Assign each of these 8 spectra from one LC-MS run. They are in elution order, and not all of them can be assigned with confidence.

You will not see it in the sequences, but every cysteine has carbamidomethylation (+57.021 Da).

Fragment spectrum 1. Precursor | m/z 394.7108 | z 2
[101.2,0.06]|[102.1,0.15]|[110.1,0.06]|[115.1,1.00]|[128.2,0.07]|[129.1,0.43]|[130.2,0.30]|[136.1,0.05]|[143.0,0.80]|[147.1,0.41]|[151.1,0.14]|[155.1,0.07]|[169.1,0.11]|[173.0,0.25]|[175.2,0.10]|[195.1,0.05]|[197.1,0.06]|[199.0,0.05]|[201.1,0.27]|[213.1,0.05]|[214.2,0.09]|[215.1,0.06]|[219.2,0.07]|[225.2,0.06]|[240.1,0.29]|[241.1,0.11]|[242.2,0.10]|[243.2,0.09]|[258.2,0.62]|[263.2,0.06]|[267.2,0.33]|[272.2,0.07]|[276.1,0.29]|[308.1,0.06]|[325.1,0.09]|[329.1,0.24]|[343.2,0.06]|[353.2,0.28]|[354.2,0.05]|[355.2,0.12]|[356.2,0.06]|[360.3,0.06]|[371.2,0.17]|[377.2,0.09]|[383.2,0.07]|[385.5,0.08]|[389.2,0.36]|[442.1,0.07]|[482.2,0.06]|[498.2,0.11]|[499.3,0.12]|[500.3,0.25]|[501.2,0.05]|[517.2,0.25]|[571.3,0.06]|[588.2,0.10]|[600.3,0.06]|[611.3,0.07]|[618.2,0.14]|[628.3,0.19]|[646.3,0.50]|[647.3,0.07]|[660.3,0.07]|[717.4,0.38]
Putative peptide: AAEQLEK (confident)
Interpreted peaks:
[101.2,0.06] <unknown>|[102.1,0.15] <unknown>|[110.1,0.06] <unknown>|[115.1,1.00] <a2>|[128.2,0.07] <unknown>|[129.1,0.43] <y1-H2O>|[130.2,0.30] <unknown>|[136.1,0.05] <unknown>|[143.0,0.80] <b2>|[147.1,0.41] <y1>|[151.1,0.14] <unknown>|[155.1,0.07] <unknown>|[169.1,0.11] <unknown>|[173.0,0.25] <unknown>|[175.2,0.10] <unknown>|[195.1,0.05] <unknown>|[197.1,0.06] <unknown>|[199.0,0.05] <unknown>|[201.1,0.27] <unknown>|[213.1,0.05] <unknown>|[214.2,0.09] <unknown>|[215.1,0.06] <unknown>|[219.2,0.07] <unknown>|[225.2,0.06] <unknown>|[240.1,0.29] <unknown>|[241.1,0.11] <unknown>|[242.2,0.10] <unknown>|[243.2,0.09] <unknown>|[258.2,0.62] <unknown>|[263.2,0.06] <unknown>|[267.2,0.33] <unknown>|[272.2,0.07] <b3>|[276.1,0.29] <y2>|[308.1,0.06] <unknown>|[325.1,0.09] <unknown>|[329.1,0.24] <unknown>|[343.2,0.06] <unknown>|[353.2,0.28] <unknown>|[354.2,0.05] <unknown>|[355.2,0.12] <unknown>|[356.2,0.06] <unknown>|[360.3,0.06] <unknown>|[371.2,0.17] <y3-H2O>|[377.2,0.09] <unknown>|[383.2,0.07] <b4-NH3>|[385.5,0.08] <precursor-H2O++>|[389.2,0.36] <y3>|[442.1,0.07] <unknown>|[482.2,0.06] <unknown>|[498.2,0.11] <unknown>|[499.3,0.12] <unknown>|[500.3,0.25] <y4-NH3>|[501.2,0.05] <y4-NH3 isotope>|[517.2,0.25] <y4>|[571.3,0.06] <unknown>|[588.2,0.10] <unknown>|[600.3,0.06] <unknown>|[611.3,0.07] <unknown>|[618.2,0.14] <unknown>|[628.3,0.19] <unknown>|[646.3,0.50] <y5>|[647.3,0.07] <y5 isotope>|[660.3,0.07] <unknown>|[717.4,0.38] <y6>

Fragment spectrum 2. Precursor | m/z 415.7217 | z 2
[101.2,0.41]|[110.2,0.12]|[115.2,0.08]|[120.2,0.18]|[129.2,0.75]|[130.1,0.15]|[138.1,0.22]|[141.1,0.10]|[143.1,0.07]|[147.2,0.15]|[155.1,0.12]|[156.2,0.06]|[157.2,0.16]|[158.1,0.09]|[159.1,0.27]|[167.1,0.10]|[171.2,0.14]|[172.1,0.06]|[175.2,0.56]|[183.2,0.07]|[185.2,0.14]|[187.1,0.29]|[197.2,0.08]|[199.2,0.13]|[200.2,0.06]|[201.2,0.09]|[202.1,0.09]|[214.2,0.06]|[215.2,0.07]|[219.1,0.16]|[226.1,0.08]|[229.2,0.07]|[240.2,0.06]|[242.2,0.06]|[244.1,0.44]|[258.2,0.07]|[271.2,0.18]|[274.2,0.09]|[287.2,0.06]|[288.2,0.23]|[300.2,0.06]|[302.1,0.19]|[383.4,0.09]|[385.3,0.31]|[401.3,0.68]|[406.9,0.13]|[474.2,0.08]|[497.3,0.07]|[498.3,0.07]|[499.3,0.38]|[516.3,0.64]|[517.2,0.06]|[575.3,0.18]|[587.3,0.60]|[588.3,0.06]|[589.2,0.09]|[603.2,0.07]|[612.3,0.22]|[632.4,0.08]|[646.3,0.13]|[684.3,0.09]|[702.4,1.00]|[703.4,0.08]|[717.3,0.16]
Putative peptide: GADADILR (probable)
Interpreted peaks:
[101.2,0.41] <a2>|[110.2,0.12] <unknown>|[115.2,0.08] <unknown>|[120.2,0.18] <unknown>|[129.2,0.75] <b2>|[130.1,0.15] <unknown>|[138.1,0.22] <unknown>|[141.1,0.10] <unknown>|[143.1,0.07] <unknown>|[147.2,0.15] <unknown>|[155.1,0.12] <unknown>|[156.2,0.06] <unknown>|[157.2,0.16] <y1-H2O>|[158.1,0.09] <unknown>|[159.1,0.27] <unknown>|[167.1,0.10] <unknown>|[171.2,0.14] <unknown>|[172.1,0.06] <unknown>|[175.2,0.56] <y1>|[183.2,0.07] <unknown>|[185.2,0.14] <unknown>|[187.1,0.29] <unknown>|[197.2,0.08] <unknown>|[199.2,0.13] <unknown>|[200.2,0.06] <unknown>|[201.2,0.09] <unknown>|[202.1,0.09] <unknown>|[214.2,0.06] <unknown>|[215.2,0.07] <unknown>|[219.1,0.16] <unknown>|[226.1,0.08] <b3-H2O>|[229.2,0.07] <unknown>|[240.2,0.06] <unknown>|[242.2,0.06] <unknown>|[244.1,0.44] <b3>|[258.2,0.07] <unknown>|[271.2,0.18] <y2-NH3>|[274.2,0.09] <unknown>|[287.2,0.06] <a4>|[288.2,0.23] <y2>|[300.2,0.06] <unknown>|[302.1,0.19] <unknown>|[383.4,0.09] <y3-H2O>|[385.3,0.31] <unknown>|[401.3,0.68] <y3>|[406.9,0.13] <precursor-H2O++>|[474.2,0.08] <unknown>|[497.3,0.07] <unknown>|[498.3,0.07] <unknown>|[499.3,0.38] <y4-NH3>|[516.3,0.64] <y4>|[517.2,0.06] <y4 isotope>|[575.3,0.18] <unknown>|[587.3,0.60] <y5>|[588.3,0.06] <y5 isotope>|[589.2,0.09] <unknown>|[603.2,0.07] <unknown>|[612.3,0.22] <unknown>|[632.4,0.08] <unknown>|[646.3,0.13] <unknown>|[684.3,0.09] <unknown>|[702.4,1.00] <y6>|[703.4,0.08] <y6 isotope>|[717.3,0.16] <unknown>

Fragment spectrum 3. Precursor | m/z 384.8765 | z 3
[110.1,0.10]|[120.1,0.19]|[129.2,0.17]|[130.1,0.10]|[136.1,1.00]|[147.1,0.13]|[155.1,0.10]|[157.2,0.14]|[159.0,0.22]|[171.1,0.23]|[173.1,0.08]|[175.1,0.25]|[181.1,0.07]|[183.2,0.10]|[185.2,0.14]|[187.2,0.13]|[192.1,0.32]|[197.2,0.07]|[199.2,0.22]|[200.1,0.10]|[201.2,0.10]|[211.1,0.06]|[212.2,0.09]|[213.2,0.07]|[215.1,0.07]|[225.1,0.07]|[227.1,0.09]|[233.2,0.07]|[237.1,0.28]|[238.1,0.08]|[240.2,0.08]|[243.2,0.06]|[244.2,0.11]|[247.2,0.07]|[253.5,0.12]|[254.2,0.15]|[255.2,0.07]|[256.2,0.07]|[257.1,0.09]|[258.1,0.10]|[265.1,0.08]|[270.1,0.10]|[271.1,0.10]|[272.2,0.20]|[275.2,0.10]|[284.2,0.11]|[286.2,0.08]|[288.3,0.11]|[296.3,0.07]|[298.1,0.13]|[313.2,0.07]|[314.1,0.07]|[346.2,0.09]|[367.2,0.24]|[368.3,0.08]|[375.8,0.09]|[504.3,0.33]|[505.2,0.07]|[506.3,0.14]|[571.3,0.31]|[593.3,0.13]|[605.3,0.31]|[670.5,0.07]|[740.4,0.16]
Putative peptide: no peptide assigned

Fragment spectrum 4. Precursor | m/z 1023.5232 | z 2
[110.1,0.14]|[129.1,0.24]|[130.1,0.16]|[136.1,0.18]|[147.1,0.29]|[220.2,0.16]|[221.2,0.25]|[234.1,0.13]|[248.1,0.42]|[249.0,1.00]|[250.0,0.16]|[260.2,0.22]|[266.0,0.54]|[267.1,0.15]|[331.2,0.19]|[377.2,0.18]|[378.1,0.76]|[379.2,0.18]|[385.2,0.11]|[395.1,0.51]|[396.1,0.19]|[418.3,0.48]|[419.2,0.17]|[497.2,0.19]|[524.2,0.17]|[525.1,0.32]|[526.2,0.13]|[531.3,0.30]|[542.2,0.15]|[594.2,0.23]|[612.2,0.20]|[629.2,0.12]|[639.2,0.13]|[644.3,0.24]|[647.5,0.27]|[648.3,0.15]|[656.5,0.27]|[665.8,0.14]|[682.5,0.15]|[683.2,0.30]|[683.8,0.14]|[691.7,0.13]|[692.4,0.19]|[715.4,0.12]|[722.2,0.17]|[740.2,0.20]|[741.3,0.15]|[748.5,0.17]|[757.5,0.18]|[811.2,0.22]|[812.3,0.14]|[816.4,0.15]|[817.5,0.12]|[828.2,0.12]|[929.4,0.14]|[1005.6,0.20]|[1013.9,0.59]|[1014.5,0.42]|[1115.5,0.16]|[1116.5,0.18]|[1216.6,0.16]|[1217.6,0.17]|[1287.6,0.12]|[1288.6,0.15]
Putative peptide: none found

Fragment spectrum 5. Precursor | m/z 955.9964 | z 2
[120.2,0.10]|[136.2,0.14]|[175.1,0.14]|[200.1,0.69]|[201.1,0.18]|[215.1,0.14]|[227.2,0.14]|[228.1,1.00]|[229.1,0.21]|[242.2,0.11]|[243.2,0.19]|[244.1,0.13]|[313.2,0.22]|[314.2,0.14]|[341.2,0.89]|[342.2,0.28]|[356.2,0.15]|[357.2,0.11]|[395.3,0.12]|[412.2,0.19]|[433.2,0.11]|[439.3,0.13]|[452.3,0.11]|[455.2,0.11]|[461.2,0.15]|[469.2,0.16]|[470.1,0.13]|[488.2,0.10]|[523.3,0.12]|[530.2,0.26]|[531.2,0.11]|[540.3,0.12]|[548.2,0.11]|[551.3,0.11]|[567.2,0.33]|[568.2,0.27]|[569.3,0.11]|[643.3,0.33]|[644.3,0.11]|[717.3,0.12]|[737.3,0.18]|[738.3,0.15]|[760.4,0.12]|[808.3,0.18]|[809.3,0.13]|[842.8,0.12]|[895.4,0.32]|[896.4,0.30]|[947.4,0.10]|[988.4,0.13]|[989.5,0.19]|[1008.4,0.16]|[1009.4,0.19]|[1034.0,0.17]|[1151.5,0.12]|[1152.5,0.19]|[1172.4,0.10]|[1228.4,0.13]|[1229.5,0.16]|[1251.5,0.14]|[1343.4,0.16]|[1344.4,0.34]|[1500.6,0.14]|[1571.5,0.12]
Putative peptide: no confident match

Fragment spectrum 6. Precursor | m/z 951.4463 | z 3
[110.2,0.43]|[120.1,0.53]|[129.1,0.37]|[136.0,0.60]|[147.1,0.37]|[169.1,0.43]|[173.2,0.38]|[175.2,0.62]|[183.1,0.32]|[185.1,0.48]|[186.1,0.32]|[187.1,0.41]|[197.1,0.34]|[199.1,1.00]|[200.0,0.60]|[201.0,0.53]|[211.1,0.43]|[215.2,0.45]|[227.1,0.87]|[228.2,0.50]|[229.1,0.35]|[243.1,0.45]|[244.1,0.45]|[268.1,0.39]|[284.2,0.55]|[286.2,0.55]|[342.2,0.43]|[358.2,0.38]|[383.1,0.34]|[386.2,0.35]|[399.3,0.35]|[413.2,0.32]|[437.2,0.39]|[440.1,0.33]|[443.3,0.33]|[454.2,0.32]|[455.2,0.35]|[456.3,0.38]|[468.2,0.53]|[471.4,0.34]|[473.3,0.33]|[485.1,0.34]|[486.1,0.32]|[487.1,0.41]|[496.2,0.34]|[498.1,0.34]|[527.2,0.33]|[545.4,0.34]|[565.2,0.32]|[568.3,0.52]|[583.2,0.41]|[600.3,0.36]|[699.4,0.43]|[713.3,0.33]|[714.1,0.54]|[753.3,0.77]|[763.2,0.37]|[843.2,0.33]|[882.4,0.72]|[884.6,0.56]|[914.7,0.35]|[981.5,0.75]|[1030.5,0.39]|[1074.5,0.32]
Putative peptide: no confident match

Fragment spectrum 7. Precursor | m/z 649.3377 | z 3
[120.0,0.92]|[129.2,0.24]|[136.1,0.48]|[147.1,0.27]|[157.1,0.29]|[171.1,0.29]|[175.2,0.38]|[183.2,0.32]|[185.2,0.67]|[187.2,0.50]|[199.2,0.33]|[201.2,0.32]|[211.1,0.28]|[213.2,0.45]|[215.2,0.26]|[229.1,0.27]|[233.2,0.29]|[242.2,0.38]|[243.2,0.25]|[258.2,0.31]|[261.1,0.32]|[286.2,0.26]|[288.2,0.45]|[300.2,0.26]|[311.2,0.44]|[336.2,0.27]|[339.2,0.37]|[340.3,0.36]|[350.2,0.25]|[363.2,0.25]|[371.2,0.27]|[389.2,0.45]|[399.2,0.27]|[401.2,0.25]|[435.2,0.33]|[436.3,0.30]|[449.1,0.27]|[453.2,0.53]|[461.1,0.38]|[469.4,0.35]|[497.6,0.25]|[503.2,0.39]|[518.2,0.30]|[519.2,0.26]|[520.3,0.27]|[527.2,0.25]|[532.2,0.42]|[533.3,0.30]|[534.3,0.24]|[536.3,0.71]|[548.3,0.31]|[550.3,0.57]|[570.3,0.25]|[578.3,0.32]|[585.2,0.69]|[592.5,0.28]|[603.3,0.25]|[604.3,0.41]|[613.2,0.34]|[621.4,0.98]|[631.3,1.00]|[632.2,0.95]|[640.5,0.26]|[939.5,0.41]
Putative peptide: not identified

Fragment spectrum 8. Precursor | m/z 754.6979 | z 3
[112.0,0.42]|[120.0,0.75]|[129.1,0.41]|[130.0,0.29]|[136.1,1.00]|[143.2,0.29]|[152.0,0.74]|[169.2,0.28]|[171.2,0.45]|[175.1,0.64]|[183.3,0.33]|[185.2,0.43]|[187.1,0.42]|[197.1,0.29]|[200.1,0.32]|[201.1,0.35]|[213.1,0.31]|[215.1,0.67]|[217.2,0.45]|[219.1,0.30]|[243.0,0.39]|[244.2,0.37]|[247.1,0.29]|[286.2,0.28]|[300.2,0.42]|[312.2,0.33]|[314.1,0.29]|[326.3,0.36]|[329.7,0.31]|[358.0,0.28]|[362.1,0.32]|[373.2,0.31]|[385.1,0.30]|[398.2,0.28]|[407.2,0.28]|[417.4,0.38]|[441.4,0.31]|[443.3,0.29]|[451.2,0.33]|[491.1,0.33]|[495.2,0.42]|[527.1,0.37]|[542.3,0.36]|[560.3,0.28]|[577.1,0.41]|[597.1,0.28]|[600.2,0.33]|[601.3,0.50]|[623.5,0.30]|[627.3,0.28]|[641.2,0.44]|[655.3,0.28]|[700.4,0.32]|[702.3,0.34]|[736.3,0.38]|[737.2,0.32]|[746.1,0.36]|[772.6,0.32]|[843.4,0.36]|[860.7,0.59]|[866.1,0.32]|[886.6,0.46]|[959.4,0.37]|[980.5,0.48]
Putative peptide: unassigned

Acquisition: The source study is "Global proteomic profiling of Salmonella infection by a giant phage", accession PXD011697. Species sampled: Salmonella phage SPN3US. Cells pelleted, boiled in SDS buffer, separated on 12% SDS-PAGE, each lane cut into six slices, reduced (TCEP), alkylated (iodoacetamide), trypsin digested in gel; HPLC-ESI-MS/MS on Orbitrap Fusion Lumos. Cleaved with trypsin. The experiment used Orbitrap Fusion Lumos as its mass spectrometer. Expect fragment mass errors of up to 0.5 m/z.